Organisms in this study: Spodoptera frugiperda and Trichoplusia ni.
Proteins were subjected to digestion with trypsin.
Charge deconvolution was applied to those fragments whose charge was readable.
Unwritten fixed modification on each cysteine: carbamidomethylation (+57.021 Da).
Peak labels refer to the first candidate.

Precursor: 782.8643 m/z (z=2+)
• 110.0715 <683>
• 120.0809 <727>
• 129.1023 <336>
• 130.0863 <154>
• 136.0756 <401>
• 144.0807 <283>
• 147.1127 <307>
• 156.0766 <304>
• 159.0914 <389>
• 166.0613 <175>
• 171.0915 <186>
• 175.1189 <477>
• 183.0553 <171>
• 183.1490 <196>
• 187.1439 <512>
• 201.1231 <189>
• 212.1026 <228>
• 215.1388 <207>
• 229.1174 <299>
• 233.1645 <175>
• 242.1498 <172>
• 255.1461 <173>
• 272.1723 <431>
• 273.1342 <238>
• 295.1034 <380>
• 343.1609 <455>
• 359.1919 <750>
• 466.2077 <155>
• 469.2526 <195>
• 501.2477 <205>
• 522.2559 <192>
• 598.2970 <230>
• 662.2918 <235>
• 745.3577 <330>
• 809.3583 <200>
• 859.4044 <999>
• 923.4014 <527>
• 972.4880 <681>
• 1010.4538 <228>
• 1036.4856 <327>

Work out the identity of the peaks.
y1 175.12 | y2 272.17 | y5 662.29 | y6 809.36 | y7 923.40 | y8 1036.49 | b2 229.12 | b3 343.16 | y2-NH3 255.15 | y4-CH4SO 469.25 | y5-CH4SO 598.30 | y6-CH4SO 745.36 | y7-CH4SO 859.40 | y8-CH4SO 972.49 | a2 201.12 | immonium F 120.08 | immonium W 159.09

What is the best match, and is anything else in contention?
LDNWLNFEM(ox)NPR (confidence 99%)

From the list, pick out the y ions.
y1, y2, y5, y6, y7 and y8.